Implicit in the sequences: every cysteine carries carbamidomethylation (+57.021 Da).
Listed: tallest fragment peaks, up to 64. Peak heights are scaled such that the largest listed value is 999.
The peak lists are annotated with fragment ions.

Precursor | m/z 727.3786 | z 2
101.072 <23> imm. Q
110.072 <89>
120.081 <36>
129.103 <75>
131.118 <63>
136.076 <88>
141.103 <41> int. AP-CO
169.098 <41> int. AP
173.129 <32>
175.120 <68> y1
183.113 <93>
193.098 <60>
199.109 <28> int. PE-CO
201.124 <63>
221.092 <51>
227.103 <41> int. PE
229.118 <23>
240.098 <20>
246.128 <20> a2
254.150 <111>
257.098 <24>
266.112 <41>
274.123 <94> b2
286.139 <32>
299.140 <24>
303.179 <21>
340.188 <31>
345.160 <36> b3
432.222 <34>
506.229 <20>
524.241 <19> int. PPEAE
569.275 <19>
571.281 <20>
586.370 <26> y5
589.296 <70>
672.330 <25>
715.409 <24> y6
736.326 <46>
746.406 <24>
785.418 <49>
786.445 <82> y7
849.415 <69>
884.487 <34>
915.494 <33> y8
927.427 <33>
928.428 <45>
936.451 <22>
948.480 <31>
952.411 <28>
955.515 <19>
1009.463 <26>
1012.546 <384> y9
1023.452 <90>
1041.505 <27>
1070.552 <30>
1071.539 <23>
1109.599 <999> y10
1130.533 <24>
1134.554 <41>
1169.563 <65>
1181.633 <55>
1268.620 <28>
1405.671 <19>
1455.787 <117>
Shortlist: {"LCAPPEAEQAVLR": 0.99}
Elemental formula: C62H104N18O20S | Cleavages seen: 8 of 12 | Protein: DUF1266 domain-containing protein (SRIMR7_06845, A0ABY3YV02) | Position in protein: 281-293 | Species: Streptomyces rimosus | Precursor neutral mass: 1452.743 Da

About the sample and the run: The biological material was derived from Streptomyces rimosus subsp. rimosus. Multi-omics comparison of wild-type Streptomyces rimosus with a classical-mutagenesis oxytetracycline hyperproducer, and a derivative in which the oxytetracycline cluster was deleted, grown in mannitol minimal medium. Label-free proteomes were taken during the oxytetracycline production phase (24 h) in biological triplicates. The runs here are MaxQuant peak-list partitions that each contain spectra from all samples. Experimental condition: material: cells. Cleavage enzyme: trypsin. Measured on Q Exactive HF. Processing: isotope clusters collapsed and converted to charge 1; other peaks left as measured.